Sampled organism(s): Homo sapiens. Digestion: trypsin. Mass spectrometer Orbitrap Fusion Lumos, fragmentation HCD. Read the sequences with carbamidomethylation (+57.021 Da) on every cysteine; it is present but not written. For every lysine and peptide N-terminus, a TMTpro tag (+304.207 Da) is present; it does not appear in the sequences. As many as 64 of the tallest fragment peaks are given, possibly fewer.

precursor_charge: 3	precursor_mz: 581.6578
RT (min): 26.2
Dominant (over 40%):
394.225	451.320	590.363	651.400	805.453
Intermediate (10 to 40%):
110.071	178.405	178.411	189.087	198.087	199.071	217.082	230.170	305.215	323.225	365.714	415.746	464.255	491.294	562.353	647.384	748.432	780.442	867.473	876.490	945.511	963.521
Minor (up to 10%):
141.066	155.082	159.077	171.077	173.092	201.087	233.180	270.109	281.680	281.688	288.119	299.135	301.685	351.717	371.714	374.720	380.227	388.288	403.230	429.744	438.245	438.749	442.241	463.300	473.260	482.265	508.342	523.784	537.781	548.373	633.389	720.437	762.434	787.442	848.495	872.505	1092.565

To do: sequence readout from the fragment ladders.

Precursor at m/z 581.6578 and 3+, hence neutral mass 1741.952 Da.

The y ions, taken from the C-terminus, build up from water plus a proton (19.018):
y1 451.320: +432.302 = K(+304.21)
y3 651.400: +200.080 = perhaps A + E (order unknown)
y4 780.442: +129.042 = E
y5 867.473: +87.031 = S
Gap between the last y ion and the whole peptide (MH+): 875.49 = unidentified residues

We read the b series from the N-terminus, starting from a proton (1.007):
b1 491.294: +490.287 = W with the terminal +304.21
b2 590.363: +99.069 = V
b3 647.384: +57.021 = G
b4 748.432: +101.048 = T
b5 805.453: +57.021 = G
b6 876.490: +71.037 = A
b7 963.521: +87.031 = S
b8 1092.565: +129.044 = E
From the last b ion to the whole peptide (MH+ - H2O): 632.38 = unidentified residues

What the steps support is WVGTGASE[gap 200.080]K; they leave the rest open.

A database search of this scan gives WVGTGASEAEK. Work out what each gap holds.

AE accounts for the 200.080 gap (calc. 200.080).
Its calculated mass is 1741.950 Da, and the precursor gives 1741.952.

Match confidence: confident, 99%
Ion assignments: 141.066 int. GT-H2O; 159.077 int. GT; 173.092 int. EA-CO; 189.087 int. SE-CO; 199.071 int. SE-H2O; 201.087 int. EA; 217.082 int. SE; 270.109 int. ASE-H2O; 281.680 y2-H2O^2+; 288.119 int. ASE; 305.215 intact tag; 451.320 y1; 463.300 a1; 491.294 b1; 562.353 y2-H2O; 590.363 b2; 633.389 y3-H2O; 647.384 b3; 651.400 y3; 720.437 a4; 748.432 b4; 762.434 y4-H2O; 780.442 y4; 787.442 b5-H2O; 805.453 b5; 848.495 a6; 867.473 y5; 876.490 b6; 945.511 b7-H2O; 963.521 b7; 1092.565 b8